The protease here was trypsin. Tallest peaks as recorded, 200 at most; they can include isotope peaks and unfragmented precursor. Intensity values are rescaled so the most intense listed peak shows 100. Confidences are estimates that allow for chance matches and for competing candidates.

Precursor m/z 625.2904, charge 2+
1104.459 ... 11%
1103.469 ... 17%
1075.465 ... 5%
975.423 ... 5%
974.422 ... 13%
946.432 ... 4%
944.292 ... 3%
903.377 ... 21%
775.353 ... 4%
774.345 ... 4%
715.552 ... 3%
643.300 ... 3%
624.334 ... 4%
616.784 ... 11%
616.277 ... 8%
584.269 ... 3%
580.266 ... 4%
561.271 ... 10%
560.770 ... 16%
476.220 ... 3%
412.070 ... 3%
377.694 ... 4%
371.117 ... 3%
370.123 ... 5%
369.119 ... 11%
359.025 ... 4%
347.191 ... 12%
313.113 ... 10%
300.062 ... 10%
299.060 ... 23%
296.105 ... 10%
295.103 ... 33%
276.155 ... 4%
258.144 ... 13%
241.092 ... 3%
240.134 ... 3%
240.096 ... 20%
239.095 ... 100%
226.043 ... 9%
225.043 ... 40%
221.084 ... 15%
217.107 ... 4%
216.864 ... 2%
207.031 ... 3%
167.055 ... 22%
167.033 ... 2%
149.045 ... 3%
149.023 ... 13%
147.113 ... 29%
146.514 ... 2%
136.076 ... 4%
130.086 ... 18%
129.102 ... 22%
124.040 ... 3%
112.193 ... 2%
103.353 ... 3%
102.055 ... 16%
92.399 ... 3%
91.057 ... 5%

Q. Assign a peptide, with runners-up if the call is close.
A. {"EVREEMEAEK": 0.99}

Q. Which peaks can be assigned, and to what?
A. 147.113: y(1), 276.155: y(2), 347.191: y(3), 560.770: y(9) 2+, 643.300: b(5), 774.345: b(6), 903.377: b(7), 974.422: b(8), 1103.469: b(9), 129.102: y(1)-H2O, 130.086: y(1)-NH3, 258.144: y(2)-H2O, 102.055: a(1), 946.432: a(8), 1075.465: a(9), 616.277: p-H2O 2+, 616.784: p-NH3 2+, 561.271: y(9) 2+ isotope, 775.353: b(6) isotope, 975.423: b(8) isotope

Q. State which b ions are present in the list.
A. b5, b6, b7, b8 and b9.

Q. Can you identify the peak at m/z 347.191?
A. The peak at m/z 347.191 belongs to y(3), i.e. the last 3 residues (AEK), charge 1+.